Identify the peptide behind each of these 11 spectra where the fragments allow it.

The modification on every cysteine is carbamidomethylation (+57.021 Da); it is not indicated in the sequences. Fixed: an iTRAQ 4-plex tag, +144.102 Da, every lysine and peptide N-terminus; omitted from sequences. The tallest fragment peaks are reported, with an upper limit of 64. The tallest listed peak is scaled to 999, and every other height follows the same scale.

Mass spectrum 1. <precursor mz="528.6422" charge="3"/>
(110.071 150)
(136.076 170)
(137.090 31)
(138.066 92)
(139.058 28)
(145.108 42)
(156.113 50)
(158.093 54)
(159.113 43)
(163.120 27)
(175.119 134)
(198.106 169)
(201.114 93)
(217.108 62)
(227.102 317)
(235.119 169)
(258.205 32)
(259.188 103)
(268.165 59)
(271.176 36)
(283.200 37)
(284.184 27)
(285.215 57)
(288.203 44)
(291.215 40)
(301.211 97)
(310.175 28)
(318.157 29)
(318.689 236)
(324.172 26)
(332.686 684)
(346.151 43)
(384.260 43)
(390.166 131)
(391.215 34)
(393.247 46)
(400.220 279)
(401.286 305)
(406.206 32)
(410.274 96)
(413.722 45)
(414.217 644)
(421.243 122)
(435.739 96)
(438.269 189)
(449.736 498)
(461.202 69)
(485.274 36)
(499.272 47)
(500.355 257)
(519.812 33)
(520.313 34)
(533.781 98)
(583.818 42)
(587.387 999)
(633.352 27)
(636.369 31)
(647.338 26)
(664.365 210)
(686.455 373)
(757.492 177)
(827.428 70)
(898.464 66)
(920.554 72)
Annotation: y1+ +R at 175.119, y2+ +L at 288.203, y3+ +L at 401.286, y4+ +V at 500.355, y5+ +S at 587.387, y6+ +V at 686.455, y7+ +A at 757.492, y8+ +Y at 920.554, b1+ +R at 301.211, b2+ +H at 438.269, b3++ +P at 268.165, b4+ +E at 664.365, b4++ at 332.686, b5+ +Y at 827.428, b5++ at 414.217, b6+ +A at 898.464, b6++ at 449.736, b7++ +V at 499.272, y1-NH3+ at 158.093, y2-NH3+ at 271.176, y3-NH3+ at 384.260, y11-H2O++ at 633.352, b2-NH3+ at 421.243, b4-NH3+ at 647.338, b4-NH3++ at 324.172, b8-H2O++ at 533.781, a2+ at 410.274, a4+ at 636.369, internal-PE at 227.102, internal-HP at 235.119, internal-PEY at 390.166, internal-PEYA at 461.202, imm. H at 110.071, imm. Y at 136.076, tag ion at 145.108
What it could be:
1) RHPEYAVSVLLR: very high
PTMs: only the fixed ones
Cleavages seen: 11 of 11
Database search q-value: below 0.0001

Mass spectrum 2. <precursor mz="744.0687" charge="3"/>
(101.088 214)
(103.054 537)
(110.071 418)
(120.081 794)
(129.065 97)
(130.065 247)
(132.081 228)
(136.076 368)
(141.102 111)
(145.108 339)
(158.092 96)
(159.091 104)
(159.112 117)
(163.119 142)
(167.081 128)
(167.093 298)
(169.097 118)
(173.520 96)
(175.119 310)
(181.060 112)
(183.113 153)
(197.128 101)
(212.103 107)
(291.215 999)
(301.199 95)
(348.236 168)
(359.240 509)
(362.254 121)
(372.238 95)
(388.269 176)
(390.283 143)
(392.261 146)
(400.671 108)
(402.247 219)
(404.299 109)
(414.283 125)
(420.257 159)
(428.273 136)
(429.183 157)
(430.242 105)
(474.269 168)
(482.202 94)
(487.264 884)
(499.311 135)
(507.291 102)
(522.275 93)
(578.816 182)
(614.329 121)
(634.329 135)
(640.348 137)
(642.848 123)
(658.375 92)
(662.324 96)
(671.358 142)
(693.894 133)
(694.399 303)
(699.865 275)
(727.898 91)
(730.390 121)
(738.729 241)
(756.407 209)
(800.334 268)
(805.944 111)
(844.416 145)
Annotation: y1+ +R at 175.119, y3+ +LA at 359.240, y4+ +D at 474.269, y10++ at 658.375, y11++ +A at 693.894, b2+ +LN at 372.238, b3+ +D at 487.264, b6+ +LED at 844.416, y1-NH3+ at 158.092, tag ion at 145.108
What it could be:
1) LNDLEDALQQAKEDLAR: high
PTMs: only the fixed ones
Cleavages seen: 7 of 16
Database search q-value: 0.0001

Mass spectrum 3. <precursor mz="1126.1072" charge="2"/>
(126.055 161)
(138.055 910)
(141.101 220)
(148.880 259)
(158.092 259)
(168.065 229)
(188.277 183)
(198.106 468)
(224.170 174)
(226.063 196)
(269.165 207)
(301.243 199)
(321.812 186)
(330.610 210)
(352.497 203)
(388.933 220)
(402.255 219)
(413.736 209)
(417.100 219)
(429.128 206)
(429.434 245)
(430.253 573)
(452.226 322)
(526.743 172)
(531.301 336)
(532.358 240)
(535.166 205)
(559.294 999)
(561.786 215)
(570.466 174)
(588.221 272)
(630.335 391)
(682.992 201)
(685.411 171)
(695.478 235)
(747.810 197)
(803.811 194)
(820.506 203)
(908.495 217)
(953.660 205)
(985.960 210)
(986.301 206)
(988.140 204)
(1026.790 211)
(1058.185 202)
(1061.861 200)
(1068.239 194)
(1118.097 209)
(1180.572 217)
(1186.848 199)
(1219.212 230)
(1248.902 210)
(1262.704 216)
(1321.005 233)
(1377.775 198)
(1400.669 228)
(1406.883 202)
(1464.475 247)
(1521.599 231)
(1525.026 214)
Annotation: y4+ at 452.226, b2+ +RE at 430.253, b3+ +E at 559.294, b4+ +A at 630.335, y1-NH3+ at 158.092, a2+ at 402.255, a3+ at 531.301
What it could be:
1) REEAPSLRPAPPPISGGGYR: low

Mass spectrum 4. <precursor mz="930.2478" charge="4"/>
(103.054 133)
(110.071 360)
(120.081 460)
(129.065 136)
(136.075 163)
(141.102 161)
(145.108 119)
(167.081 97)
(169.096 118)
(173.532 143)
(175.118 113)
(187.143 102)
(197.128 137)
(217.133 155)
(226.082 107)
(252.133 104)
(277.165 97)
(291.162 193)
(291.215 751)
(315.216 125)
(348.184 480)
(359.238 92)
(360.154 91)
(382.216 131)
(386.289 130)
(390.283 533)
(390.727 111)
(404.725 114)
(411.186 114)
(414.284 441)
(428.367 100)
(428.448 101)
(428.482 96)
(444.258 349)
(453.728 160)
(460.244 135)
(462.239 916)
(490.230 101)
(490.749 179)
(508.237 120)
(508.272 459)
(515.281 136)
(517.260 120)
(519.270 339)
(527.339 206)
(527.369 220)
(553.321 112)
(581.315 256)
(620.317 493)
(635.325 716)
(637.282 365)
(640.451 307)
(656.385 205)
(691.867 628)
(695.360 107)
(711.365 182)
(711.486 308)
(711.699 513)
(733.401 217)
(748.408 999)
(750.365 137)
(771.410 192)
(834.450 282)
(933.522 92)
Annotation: y1+ +R at 175.118, y3+ +LA at 359.238, y4+ +C at 519.270, y5+ +T at 620.317, y6+ +L at 733.401, y7+ +T at 834.450, y8+ +V at 933.522, b8++ at 517.260, b10++ +VH at 635.325, b11++ +L at 691.867, b12++ +L at 748.408, b18+++ at 711.365, internal-PPSE at 411.186, internal-PPPSE at 508.237, internal-PPPSEE at 637.282, imm. H at 110.071, imm. F at 120.081, tag ion at 145.108
What it could be:
1) SGNTFRPEVHLLPPPSEELALNELVTLTCLAR: high
PTMs: only the fixed ones
Cleavages seen: 12 of 31
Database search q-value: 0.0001

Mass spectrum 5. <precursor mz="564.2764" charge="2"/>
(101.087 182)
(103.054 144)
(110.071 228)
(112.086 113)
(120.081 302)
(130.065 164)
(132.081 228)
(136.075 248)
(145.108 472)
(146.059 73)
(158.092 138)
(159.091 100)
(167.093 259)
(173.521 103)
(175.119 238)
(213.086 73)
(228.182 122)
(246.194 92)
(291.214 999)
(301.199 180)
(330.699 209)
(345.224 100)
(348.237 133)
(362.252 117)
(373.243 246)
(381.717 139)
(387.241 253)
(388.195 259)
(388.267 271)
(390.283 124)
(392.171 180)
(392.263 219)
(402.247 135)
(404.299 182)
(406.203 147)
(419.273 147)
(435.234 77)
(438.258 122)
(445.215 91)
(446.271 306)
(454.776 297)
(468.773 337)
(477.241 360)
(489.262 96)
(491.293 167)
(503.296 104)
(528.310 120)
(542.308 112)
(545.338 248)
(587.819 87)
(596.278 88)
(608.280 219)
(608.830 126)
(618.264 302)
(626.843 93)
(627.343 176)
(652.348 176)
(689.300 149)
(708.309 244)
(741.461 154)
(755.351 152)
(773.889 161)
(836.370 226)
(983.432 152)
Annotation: y1+ +R at 175.119, y3+ +CG at 392.171, y5+ +PE at 618.264, y6+ +A at 689.300, y7+ +F at 836.370, y1-NH3+ at 158.092, imm. R-NH3 at 112.086, imm. F at 120.081, tag ion at 145.108
What it could be:
1) FFAPECGR: high
PTMs: only the fixed ones
Cleavages seen: 5 of 7
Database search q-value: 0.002

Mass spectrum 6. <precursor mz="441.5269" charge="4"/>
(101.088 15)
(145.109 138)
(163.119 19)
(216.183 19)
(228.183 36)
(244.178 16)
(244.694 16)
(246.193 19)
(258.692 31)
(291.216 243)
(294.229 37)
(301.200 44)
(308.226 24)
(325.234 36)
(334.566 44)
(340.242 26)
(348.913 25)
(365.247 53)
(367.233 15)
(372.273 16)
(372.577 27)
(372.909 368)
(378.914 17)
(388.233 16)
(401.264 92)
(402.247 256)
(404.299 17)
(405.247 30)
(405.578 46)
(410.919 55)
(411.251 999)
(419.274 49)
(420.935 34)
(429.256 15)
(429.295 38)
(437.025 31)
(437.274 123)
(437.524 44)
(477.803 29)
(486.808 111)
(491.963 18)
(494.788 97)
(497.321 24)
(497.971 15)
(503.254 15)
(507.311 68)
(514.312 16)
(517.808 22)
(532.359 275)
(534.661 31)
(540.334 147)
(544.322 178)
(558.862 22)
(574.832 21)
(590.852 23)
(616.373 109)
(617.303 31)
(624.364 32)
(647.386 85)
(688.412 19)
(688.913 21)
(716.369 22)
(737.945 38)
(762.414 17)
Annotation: y1+ +K at 291.216, y2+ +Q at 419.274, y3+ +I at 532.359, y4+ +D at 647.386, y5+ +D at 762.414, y6++ +K at 517.808, y7++ +N at 574.832, y8++ +V at 624.364, y9+++ +K at 507.311, b1+ +V at 244.178, b2++ +K at 258.692, b3++ +V at 308.226, b4++ +N at 365.247, b5+++ +K at 334.566, b6++ +D at 558.862, b6+++ at 372.909, b7++ +D at 616.373, b7+++ at 411.251, y2-H2O+ at 401.264, y2-NH3+ at 402.247, a1+ at 216.183, p-H2O++++ at 437.025, p-NH3++++ at 437.274, internal-KV at 372.273, internal-KD at 388.233, internal-NKDD at 617.303, tag ion at 145.109, p-NH3++++ iso1 at 437.524
What it could be:
1) VKVNKDDIQK: very high
PTMs: only the fixed ones
Cleavages seen: 9 of 9
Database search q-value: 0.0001

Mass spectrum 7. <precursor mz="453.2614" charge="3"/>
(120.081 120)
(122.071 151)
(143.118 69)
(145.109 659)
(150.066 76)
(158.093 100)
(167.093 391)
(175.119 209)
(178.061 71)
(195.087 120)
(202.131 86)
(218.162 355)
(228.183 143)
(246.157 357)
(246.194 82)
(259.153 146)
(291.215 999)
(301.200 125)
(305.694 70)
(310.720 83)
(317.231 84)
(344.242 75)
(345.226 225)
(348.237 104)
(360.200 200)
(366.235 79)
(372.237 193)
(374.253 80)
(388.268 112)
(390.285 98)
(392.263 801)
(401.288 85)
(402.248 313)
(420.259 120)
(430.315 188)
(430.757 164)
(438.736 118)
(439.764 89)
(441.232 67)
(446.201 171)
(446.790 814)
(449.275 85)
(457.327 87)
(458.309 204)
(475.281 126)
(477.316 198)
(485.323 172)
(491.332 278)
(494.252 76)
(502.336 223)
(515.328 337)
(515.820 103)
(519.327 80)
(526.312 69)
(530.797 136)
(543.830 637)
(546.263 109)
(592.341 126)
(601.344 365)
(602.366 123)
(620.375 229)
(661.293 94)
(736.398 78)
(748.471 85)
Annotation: y1+ +K at 291.215, y2+ +V at 390.285, y3+ +S at 477.316, y4+ +D at 592.341, y6+ +GS at 736.398, b1+ +N at 259.153, b2+ +I at 372.237, b3+ +I at 485.323, b7++ at 441.232, a2+ at 344.242, a3+ at 457.327, tag ion at 145.109
What it could be:
1) NIIHGSDSVK: very high
PTMs: only the fixed ones
Cleavages seen: 8 of 9
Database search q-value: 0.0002

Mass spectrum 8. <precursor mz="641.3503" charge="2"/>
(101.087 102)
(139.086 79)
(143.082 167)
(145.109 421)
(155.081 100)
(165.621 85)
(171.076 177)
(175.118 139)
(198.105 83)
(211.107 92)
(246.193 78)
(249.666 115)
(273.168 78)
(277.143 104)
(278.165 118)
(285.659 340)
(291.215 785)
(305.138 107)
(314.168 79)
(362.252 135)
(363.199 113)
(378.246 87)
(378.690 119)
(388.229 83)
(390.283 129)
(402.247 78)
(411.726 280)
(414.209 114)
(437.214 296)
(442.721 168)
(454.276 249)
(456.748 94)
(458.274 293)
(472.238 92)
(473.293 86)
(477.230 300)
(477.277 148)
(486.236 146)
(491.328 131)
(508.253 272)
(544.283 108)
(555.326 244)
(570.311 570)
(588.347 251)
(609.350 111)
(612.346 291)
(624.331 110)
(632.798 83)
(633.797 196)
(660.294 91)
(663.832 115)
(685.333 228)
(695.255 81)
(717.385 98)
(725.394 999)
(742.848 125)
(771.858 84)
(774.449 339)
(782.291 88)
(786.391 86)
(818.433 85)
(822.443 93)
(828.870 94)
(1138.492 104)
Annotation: y1+ +K at 291.215, y2+ +V at 390.283, y3+ +T at 491.328, y6+ +PGE at 774.449, b2+ +EY at 437.214, b3+ +A at 508.253, tag ion at 145.109
What it could be:
1) EYAPGETVK: very high
PTMs: only the fixed ones
Cleavages seen: 5 of 8
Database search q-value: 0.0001

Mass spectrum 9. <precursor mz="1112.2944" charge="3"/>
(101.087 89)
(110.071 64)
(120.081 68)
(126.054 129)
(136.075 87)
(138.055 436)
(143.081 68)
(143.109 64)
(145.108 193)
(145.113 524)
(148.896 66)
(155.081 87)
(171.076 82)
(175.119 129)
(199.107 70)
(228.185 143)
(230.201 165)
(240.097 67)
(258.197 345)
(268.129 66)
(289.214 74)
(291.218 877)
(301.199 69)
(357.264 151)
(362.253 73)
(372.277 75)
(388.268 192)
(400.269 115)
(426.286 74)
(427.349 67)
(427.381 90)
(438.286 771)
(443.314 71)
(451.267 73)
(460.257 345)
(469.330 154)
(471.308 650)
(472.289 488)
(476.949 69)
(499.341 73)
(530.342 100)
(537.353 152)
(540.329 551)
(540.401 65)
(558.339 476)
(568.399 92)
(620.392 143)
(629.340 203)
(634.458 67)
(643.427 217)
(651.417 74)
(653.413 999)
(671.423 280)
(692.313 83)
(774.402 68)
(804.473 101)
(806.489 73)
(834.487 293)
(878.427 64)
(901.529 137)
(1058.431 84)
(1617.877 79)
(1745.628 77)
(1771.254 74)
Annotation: y1+ +K at 291.218, y2+ +F at 438.286, y3+ +V at 537.353, b1+ +L at 258.197, b2+ +V at 357.264, b3+ +N at 471.308, b4+ +S at 558.339, b5+ +L at 671.423, b6+ +Y at 834.487, y4-CH4SO+ at 620.392, y6-CH4SO+ at 804.473, y7-CH4SO+ at 901.529, b4-H2O+ at 540.329, b5-H2O+ at 653.413, a1+ at 230.201, a3+ at 443.314, a4+ at 530.342, a5+ at 643.427, a6+ at 806.489, internal-VK at 372.277, internal-KPV at 469.330, internal-PVKV at 568.399, internal-PDGSK at 629.340, imm. F at 120.081, imm. Y at 136.075
What it could be:
1) LVNSLYPDGSKPVKVPENPPSM[+15.9949]VFK: high
PTMs: oxidation on M22
Cleavages seen: 9 of 24
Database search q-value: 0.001

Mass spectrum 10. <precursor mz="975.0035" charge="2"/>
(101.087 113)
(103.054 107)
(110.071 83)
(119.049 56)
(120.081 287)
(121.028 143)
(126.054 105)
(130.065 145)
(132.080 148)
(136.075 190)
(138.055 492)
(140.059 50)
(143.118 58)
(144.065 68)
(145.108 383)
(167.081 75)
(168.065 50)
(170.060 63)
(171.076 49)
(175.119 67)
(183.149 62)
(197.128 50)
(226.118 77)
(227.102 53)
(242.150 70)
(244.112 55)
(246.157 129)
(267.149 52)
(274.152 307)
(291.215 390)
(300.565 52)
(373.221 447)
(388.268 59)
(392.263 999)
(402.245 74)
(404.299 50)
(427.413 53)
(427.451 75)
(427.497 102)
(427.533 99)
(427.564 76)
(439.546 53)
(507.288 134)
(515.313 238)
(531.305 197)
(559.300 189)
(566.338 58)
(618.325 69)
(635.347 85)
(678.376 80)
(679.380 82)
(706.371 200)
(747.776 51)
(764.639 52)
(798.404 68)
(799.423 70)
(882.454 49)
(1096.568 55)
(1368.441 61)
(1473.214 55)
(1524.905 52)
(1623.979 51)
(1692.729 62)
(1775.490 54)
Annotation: y1+ +K at 291.215, y2+ +T at 392.263, y3+ +D at 507.288, y4+ +Q at 635.347, y5+ +Y at 798.404, y8+ +GLQ at 1096.568, b1+ +E at 274.152, b2+ +V at 373.221, b3+ +W at 559.300, b4+ +F at 706.371, y4-NH3+ at 618.325, a1+ at 246.157, a3+ at 531.305, a4+ at 678.376, internal-LQ at 242.150, imm. F at 120.081, imm. Y at 136.075, tag ion at 145.108
What it could be:
1) EVWFFGLQYQDTK: very high
PTMs: only the fixed ones
Cleavages seen: 10 of 12
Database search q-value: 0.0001

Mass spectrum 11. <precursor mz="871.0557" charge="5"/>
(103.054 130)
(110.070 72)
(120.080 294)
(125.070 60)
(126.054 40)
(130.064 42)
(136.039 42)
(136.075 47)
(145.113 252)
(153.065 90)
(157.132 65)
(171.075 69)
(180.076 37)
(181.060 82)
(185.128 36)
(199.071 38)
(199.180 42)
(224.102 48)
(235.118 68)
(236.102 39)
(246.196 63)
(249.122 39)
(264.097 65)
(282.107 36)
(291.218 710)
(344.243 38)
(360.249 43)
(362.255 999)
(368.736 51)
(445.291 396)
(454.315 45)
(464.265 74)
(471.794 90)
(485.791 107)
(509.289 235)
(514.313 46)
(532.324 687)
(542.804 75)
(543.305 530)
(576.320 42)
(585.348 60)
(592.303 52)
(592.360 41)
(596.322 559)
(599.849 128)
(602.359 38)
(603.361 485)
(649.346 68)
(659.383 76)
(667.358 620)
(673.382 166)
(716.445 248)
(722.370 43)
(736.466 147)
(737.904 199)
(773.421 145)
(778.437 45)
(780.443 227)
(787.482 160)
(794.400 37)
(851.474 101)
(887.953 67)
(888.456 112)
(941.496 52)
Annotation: y1+ +K at 291.218, y2+ +A at 362.255, y3+ +M[+15.9949] at 509.289, y4+ +S at 596.322, y5+ +A at 667.358, y6+ +L at 780.443, y7+ +A at 851.474, b3+ +YGV at 464.265, b4+ +K at 736.466, b4++ at 368.736, b6++ +PH at 485.791, b7++ +D at 543.305, b8++ +I at 599.849, b9++ +F at 673.382, b10++ +E at 737.904, b11++ +A at 773.421, b13++ +ND at 887.953, b13+++ at 592.303, y2-H2O+ at 344.243, y3-CH4SO+ at 445.291, y4-CH4SO+ at 532.324, y5-CH4SO+ at 603.361, y5-H2O+ at 649.346, y6-CH4SO+ at 716.445, y7-CH4SO+ at 787.482, internal-LA-CO at 157.132, internal-LA at 185.128, internal-PH at 235.118, imm. H at 110.070, imm. F at 120.080, imm. Y at 136.075, b13++ iso1 at 888.456
What it could be:
1) YGVKPHDIFEANDLFENTNHTQVQSTLLALASM[+15.9949]AK: high
PTMs: oxidation on M33
Cleavages seen: 16 of 34
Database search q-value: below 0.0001

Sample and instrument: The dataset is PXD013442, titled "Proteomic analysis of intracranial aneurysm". Taxon: Homo sapiens. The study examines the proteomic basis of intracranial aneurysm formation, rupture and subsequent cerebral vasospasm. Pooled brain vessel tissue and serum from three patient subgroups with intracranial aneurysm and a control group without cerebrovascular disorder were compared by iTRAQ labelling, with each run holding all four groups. Sample conditions: material: brain vessel tissue; groups in itraq mix: control and three intracranial aneurysm subgroups (pooled). The digest was prepared with trypsin. The instrument in this experiment was LTQ Orbitrap; ions were fragmented by HCD.